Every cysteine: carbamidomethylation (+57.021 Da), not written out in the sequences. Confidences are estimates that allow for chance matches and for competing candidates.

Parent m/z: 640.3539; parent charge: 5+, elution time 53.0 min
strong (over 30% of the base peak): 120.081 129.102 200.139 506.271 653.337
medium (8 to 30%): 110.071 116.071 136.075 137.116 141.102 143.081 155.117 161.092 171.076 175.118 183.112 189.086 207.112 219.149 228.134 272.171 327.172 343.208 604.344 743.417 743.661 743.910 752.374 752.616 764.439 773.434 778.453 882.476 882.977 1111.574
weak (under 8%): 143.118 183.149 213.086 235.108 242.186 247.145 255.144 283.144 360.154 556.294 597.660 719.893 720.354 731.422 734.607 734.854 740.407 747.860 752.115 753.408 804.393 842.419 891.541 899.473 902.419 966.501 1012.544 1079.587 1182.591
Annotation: 175.118 y1 | 272.171 y2 | 343.208 y3 | 506.271 y4 | 653.337 y5 | 327.172 y5²⁺ | 899.473 y7 | 1182.591 y10 | 719.893 y12²⁺ | 882.476 y15²⁺ | 228.134 b2 | 255.144 y2-NH3 | 200.139 a2 | 207.112 int. SF-CO | 213.086 int. PD | 219.149 int. FV-CO | 235.108 int. SF | 242.186 int. IK | 247.145 int. FV | 360.154 int. PDF | 120.081 immonium F | 136.075 immonium Y | 882.977 y15²⁺ isotope
Best hit: NISFNDKKFVIKPIDKKAPDFVFYAPR
ID confidence: fairly high, 90%
Competing matches: none
PTMs: none | Molecular formula: C153H233N37O38 | Error: -3.3 ppm | Matched intensity: 52% | Residues whose order the peaks leave open: N1-I2, S3-K12, P13-D15, A18-D20, F21-V22

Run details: Taxonomy: Homo sapiens. The sample: material: cell lysate; method: SILAC, Q Exactive; silac pair: MCF-10A vs MCF-7. Protein digestion was performed with trypsin. Fragmentation technique: HCD.